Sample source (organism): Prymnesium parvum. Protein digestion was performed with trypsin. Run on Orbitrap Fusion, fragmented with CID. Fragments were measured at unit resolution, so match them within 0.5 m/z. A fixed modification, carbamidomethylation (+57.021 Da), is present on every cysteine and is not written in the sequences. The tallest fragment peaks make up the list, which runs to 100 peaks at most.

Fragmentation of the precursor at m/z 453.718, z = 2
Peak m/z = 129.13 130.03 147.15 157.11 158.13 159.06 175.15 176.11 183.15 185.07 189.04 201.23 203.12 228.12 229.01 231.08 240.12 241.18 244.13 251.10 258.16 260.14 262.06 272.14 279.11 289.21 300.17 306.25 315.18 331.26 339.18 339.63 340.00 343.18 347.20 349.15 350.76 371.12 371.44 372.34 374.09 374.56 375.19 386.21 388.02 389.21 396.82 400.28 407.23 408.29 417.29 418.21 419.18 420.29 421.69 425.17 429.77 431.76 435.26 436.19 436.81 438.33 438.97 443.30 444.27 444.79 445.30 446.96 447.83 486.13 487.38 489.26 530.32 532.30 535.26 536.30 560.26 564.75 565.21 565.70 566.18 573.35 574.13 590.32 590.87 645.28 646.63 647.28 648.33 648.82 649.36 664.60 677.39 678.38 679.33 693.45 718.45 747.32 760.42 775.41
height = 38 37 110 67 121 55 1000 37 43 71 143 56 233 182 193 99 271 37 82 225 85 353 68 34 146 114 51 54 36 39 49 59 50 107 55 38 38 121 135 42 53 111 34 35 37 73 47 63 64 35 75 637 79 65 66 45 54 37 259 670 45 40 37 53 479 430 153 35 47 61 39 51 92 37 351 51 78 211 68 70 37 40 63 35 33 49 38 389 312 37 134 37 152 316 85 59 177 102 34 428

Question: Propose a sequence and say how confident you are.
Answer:
#1 MGASANDIK - secure

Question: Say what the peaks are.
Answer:
129.13  y1-18
147.15  y1
189.04  b2
260.14  b3 or y2
347.20  b4
400.28  b5-18
418.21  b5
419.18  b5 isotope
444.27  prec-18(2+)
489.26  y4
532.30  b6
560.26  y5
647.28  y6 or b7
718.45  y7
760.42  b8
775.41  y8

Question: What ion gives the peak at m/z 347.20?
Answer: Peak at m/z 347.20, assigned b4: the first 4 residues (MGAS), charge 1+.